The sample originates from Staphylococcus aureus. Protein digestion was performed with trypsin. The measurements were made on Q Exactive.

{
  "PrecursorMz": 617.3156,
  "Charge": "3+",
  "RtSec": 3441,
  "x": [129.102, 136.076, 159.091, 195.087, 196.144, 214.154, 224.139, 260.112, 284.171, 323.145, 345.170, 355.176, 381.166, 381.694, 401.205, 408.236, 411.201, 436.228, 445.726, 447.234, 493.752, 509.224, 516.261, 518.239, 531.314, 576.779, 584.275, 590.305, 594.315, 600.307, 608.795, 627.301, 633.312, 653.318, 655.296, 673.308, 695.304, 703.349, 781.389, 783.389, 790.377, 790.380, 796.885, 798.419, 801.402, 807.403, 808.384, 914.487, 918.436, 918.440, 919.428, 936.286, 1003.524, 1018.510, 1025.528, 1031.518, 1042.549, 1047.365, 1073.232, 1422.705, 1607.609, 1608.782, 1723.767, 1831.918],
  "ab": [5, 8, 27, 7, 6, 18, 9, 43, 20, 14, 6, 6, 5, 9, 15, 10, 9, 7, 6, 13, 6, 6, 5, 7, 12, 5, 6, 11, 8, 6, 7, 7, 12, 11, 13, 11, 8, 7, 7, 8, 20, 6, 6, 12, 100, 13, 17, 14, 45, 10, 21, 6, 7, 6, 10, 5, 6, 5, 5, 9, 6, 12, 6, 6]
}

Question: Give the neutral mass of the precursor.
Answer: By the relation M = (m/z − 1.00728) × 3, M is 1848.925 Da.

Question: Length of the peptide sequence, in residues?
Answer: 14 residues long.

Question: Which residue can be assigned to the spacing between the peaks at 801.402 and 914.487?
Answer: The observed gap, 113.085, agrees with the residue mass of leucine or isoleucine (L/I), 113.084.

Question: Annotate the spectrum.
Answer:
284.17 → y2 +HK
447.23 → y3 +Y
633.31 → y4 +W
801.40 → y6 +PA
401.21 → y6 2+
914.49 → y7 +I
1042.55 → y8 +Q
590.31 → y9 2+ +H
1422.71 → y11 +WG
1608.78 → y12 +W
808.38 → b6
129.10 → y1-H2O
703.35 → y11-NH3 2+
224.14 → b2-H2O
411.20 → b3-NH3
653.32 → b5-H2O
790.38 → b6-H2O
918.44 → b7-H2O
919.43 → b7-NH3
1031.52 → b8-H2O
516.26 → b8-H2O 2+
600.31 → b10-H2O 2+
214.15 → a2
195.09 → internal-GH
323.15 → internal-GHQ
355.18 → internal-PAW
381.17 → internal-WGH
436.23 → internal-GHQI
509.22 → internal-WGHQ
518.24 → internal-PAWY
655.30 → internal-PAWYH
136.08 → immonium Y
159.09 → immonium W

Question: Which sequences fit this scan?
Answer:
1. QLWWGHQIPAWYHK	0.99

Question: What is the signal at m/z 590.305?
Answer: m/z: 590.305 | Ion: y9 2+ | Description: the last 9 residues (HQIPAWYHK), charge 2+